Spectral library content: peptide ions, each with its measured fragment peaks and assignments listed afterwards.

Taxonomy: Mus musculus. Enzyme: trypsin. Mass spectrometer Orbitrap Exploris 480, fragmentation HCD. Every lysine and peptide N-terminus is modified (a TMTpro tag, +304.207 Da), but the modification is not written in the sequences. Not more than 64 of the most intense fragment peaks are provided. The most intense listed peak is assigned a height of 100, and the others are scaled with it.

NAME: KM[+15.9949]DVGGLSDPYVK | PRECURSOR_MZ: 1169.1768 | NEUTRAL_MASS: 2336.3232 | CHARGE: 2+
m/z	Rel. Int. [%]	ion
810.510	100.00	y4
1463.848	49.61	b9-CH4SO
451.323	46.22	y1
1137.179	36.84	prec-CH4SO²⁺
935.589	21.81	b3-CH4SO
1527.844	20.17	b9
737.521	18.70	b1
550.393	17.33	y2
230.172	13.16
1073.691	13.13
305.216	9.88	tag ion
1034.656	9.36	b4-CH4SO
999.587	9.22	b3
2112.219	8.97
732.427	8.58
1261.787	8.04	b7-CH4SO
709.526	7.71	a1
764.426	7.39	b9²⁺
233.182	7.01
1338.767	6.60	y10
1012.573	6.42	y6
1303.713	6.32
1302.713	5.50
1723.959	5.45	b11-CH4SO
1823.031	5.34	b12-CH4SO
713.456	5.07	y3
1239.701	5.07	y9
925.539	5.02	y5
1148.699	4.89	b6-CH4SO
388.290	4.88
1098.656	4.78	b4
1091.683	4.31	b5-CH4SO
232.179	4.09
138.056	4.03
2177.226	3.92
204.088	3.51
1182.679	3.45	y8
1307.725	3.35
1536.839	3.30	y12-CH4SO
1367.712	3.19
1445.840	3.02
1348.821	2.92	b8-CH4SO
820.562	2.87	b2-CH4SO
862.486	2.75
1233.793	2.69
1128.173	2.48
1325.790	2.44	b7
1212.699	2.41	b6
809.508	2.15
233.188	2.13
1462.846	2.13
1412.823	2.12	b8
881.579	2.06
1070.664	2.06	a4
276.218	2.04
1155.678	2.04	b5
985.575	2.04
649.372	2.03
1366.712	2.02
1888.044	2.02
792.496	1.94	y4-H2O
1006.662	1.93
2095.202	1.92
880.489	1.92
//
Probability correct: 0.99